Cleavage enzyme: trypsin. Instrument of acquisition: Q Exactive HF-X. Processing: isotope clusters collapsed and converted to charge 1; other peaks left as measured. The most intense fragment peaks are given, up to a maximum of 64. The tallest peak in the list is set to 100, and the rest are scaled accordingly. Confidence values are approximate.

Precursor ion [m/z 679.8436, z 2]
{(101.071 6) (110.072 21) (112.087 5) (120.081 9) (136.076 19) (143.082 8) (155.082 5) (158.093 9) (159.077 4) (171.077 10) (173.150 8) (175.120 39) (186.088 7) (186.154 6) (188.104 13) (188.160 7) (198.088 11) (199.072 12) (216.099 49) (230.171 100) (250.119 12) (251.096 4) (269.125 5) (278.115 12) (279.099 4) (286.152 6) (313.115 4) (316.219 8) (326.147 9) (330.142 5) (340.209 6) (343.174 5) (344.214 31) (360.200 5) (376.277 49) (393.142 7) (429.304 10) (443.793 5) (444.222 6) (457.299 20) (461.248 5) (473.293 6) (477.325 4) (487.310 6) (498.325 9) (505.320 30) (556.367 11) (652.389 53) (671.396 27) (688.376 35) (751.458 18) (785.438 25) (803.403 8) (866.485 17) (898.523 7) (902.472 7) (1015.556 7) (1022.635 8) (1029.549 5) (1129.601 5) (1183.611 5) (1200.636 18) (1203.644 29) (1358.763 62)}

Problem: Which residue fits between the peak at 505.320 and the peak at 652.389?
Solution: The two peaks differ by 147.069; this matches phenylalanine (F), residue mass 147.068.

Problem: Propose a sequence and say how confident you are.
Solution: NTNYDVFEK(+229.16) (firm)

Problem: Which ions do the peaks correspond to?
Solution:
mz,ion
120.081,imm(F)
136.076,imm(Y)
188.104,a2
198.088,b2-H2O
199.072,b2-NH3
216.099,b2
230.171,intact tag
313.115,b3-NH3
330.142,b3
376.277,y1
393.142,internal-NYD
487.310,y2-H2O
505.320,y2
652.389,y3
751.458,y4
866.485,y5
1029.549,y6

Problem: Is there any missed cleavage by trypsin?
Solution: The peptide contains none.

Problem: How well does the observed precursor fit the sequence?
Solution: The calculated value is m/z 679.8431, and the resulting error is +0.7 ppm.

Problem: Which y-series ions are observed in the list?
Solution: y1, y2, y3, y4, y5 and y6.